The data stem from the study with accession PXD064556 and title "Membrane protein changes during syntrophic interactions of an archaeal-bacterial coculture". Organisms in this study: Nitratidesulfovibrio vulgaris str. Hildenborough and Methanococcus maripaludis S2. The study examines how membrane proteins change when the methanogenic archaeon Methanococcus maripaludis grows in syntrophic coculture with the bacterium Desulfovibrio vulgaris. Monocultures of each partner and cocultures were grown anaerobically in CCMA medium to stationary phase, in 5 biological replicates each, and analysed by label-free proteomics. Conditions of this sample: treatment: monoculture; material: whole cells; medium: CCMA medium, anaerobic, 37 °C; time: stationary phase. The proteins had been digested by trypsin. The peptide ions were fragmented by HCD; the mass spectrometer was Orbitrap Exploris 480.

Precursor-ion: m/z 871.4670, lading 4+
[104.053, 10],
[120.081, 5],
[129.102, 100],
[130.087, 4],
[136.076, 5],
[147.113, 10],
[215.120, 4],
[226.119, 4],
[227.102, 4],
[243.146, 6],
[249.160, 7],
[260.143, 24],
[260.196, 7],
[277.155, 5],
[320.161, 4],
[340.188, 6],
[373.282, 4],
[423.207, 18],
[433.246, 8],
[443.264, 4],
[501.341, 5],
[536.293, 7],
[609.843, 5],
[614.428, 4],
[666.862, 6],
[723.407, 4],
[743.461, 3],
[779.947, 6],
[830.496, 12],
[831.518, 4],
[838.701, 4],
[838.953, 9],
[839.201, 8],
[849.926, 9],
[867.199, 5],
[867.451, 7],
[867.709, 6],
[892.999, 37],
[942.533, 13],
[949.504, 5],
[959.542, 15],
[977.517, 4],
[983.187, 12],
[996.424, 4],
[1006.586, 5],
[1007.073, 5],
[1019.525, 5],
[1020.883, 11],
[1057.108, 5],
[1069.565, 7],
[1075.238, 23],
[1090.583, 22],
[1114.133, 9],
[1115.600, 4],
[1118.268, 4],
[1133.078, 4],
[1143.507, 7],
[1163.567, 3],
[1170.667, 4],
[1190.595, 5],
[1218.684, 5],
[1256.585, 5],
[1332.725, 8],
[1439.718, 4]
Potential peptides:
1) MKYLTDDEFINTKVPEIINKMESELGALIK, 99%
Elemental formula: C156H256N36O49S2; Theoretical neutral mass: 3481.8088 Da; Precursor error: +8.6 ppm; Explained intensity: 89%
Fragment assignments:
104.053	imm. M
120.081	imm. F
129.102	y1-H2O
130.087	y1-NH3
136.076	imm. Y
147.113	y1
227.102	internal-PE
243.146	internal-NK
249.160	internal-YL-CO
260.143	b2
260.196	y2
277.155	internal-YL
340.188	internal-PEI
373.282	y3
423.207	b3
443.264	internal-NTKV
501.341	y5
536.293	b4
609.843	y11(2+)
614.428	y6
666.862	y12(2+)
723.407	y13(2+)
743.461	y7
779.947	y14(2+)
830.496	y8
838.701	y29(4+)
838.953	y29(4+) M+1
839.201	y29(4+) M+2
849.926	b14(2+)
867.199	parent-NH3(4+)
867.451	parent-NH3(4+) M+1
867.709	parent-NH3(4+) M+2
892.999	y16(2+)
942.533	y17(2+)
949.504	y25(3+)
959.542	y9
983.187	y26(3+)
1006.586	y18(2+)
1019.525	b17(2+)
1020.883	y27(3+)
1057.108	y19(2+)
1075.238	y28(3+)
1090.583	y10
1114.133	y20(2+)
1133.078	b19(2+)
1143.507	b9
1170.667	y21(2+)
1218.684	y11
1256.585	b10
1332.725	y12